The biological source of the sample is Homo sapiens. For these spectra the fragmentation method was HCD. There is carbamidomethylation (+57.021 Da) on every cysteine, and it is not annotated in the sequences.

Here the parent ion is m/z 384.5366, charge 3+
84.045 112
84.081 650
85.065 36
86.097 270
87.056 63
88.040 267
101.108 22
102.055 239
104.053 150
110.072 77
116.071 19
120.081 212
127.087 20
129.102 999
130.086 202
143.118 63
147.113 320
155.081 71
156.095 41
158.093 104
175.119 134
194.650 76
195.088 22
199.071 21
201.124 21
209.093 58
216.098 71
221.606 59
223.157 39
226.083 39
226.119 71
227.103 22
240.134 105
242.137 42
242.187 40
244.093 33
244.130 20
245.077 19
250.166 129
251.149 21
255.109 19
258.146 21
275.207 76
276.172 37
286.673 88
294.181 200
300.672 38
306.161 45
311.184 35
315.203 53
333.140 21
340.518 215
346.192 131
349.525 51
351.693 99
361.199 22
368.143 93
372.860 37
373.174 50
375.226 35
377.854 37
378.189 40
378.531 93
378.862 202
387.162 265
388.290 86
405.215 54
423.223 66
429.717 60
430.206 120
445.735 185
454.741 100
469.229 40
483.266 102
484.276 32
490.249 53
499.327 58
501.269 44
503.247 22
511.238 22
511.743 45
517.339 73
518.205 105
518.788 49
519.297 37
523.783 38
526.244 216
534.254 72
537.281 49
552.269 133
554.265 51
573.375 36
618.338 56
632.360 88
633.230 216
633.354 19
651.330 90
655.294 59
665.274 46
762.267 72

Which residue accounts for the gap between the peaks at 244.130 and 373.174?
The difference is 129.044, which corresponds to glutamate (E), residue mass 129.043.

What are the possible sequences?
DKEKVEEFK
Match probability: 99%

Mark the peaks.
147.113 -> y1, 294.181 -> y2, 423.223 -> y3, 552.269 -> y4, 651.330 -> y5, 454.741 -> y7++, 518.788 -> y8++, 346.192 -> y8+++, 244.130 -> b2, 373.174 -> b3, 501.269 -> b4, 300.672 -> b5++, 429.717 -> b7++, 503.247 -> b8++, 129.102 -> y1-H2O, 130.086 -> y1-NH3, 276.172 -> y2-H2O, 405.215 -> y3-H2O, 534.254 -> y4-H2O, 445.735 -> y7-H2O++, 226.119 -> b2-H2O, 227.103 -> b2-NH3, 88.040 -> a1, 378.531 -> precursor-H2O+++, 378.862 -> precursor-NH3+++, 84.045 -> E-H2O immonium, 84.081 -> K-NH3 immonium, 101.108 -> K immonium, 102.055 -> E immonium, 120.081 -> F immonium